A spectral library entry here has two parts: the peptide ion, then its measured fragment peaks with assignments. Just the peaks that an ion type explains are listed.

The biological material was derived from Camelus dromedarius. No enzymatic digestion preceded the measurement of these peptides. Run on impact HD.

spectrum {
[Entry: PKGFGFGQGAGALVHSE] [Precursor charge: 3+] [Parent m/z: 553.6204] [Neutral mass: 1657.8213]
372.153:6988 <y3>
410.216:2832 <b8++>
471.222:3176 <y4>
584.307:4209 <y5>
606.342:1787 <a6>
634.344:3160 <b6>
655.340:1739 <y6>
691.358:1985 <b7>
712.366:10000 <y7>
783.406:2910 <y8>
819.424:2412 <b8>
840.429:5169 <y9>
}
Estimated probability: 99%